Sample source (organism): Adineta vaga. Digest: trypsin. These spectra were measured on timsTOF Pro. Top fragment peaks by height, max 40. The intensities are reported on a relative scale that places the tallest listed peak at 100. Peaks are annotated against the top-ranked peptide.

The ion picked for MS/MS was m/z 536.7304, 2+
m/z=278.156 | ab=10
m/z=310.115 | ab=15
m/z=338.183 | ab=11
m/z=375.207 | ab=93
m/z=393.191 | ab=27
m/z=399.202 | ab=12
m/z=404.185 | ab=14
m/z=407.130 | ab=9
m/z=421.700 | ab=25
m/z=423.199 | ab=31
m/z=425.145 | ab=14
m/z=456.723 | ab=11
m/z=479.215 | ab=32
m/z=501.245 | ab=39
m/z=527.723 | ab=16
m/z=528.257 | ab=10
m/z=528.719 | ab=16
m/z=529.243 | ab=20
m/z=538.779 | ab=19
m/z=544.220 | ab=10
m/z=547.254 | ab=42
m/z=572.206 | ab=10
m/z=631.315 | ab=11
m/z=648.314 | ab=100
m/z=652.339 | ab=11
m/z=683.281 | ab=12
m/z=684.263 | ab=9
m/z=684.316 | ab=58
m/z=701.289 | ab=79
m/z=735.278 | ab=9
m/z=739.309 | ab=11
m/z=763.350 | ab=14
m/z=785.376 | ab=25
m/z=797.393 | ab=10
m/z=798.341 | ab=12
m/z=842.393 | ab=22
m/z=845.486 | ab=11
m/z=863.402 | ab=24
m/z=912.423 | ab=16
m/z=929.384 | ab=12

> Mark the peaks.
338.18 (y2), 501.25 (y3), 648.31 (y4), 785.38 (y5), 393.19 (y5^2), 842.39 (y6), 421.70 (y6^2), 479.22 (y7^2), 425.15 (b4), 572.21 (b5), 735.28 (b6), 407.13 (b4-H2O), 527.72 (precursor-H2O^2), 310.12 (int N(+0.98)GH)

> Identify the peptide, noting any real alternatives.
* DN(+0.98)GHFYYR (confidence 0.99)